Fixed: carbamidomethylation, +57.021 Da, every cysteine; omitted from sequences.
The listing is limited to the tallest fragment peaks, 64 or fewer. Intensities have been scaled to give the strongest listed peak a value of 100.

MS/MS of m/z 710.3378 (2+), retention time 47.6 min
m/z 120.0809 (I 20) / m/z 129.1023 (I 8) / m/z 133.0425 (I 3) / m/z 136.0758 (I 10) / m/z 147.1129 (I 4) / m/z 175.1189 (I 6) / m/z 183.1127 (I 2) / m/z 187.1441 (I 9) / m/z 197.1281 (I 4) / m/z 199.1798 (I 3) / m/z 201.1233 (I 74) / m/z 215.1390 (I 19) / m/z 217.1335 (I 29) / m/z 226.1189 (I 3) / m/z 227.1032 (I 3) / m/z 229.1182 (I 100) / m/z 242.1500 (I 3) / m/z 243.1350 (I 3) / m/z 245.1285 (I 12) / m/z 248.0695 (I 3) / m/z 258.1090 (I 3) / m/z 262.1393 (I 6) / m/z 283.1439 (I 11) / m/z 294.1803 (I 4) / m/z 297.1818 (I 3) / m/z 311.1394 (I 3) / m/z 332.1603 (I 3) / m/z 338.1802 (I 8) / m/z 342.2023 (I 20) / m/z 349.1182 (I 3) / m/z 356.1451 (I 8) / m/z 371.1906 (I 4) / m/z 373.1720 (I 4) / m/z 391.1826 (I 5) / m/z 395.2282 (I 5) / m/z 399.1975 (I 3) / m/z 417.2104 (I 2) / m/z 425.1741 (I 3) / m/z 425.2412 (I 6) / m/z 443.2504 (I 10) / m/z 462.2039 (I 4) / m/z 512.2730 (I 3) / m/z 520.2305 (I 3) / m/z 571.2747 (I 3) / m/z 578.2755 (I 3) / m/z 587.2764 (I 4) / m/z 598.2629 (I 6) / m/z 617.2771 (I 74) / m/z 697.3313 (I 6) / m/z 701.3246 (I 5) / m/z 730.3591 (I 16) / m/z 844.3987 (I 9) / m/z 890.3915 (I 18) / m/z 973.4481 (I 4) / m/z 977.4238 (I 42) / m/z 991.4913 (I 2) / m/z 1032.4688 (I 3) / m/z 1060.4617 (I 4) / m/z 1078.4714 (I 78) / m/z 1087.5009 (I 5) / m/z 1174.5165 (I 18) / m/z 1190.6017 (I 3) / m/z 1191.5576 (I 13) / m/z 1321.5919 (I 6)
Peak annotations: 147.1129: y1 +K; 262.1393: y2 +S(fo); 391.1826: y3 +E; 617.2771: y5 +PE; 730.3591: y6 +L; 890.3915: y7 +C; 977.4238: y8 +S; 1078.4714: y9 +T; 1191.5576: y10 +I; 229.1182: b2 +DL; 342.2023: b3 +I; 443.2504: b4 +T; 129.1023: y1-H2O; 373.1720: y3-H2O; 1060.4617: y9-H2O; 587.2764: y10-H2O^2; 425.2412: b4-H2O; 512.2730: b5-H2O; 201.1233: a2; 701.3246: parent-H2O^2; 187.1441: int IT-CO; 197.1281: int IT-H2O; 215.1390: int IT; 227.1032: int PE; 248.0695: int SC; 349.1182: int TSC; 356.1451: int PEE; 462.2039: int ITSC; 133.0425: imm. C(cam)
Shortlist: {"DLITSCLPEES(fo)K": "fairly high"}
Mods: formylation on S11
Matched intensity: 72%
Bonds covered: 9 of 11
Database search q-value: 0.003
Protein: Uncharacterized protein (PSYICH_LOCUS2365, A0A9P0CK82)
Residues: 107-118
Precursor neutral mass: 1418.661 Da

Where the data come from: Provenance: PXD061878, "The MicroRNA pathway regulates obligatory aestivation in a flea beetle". Species: Psylliodes chrysocephalus. Experimental condition: material: whole body, adult females (pool of 4). Protease used: trypsin. Run on Q Exactive, fragmented with HCD.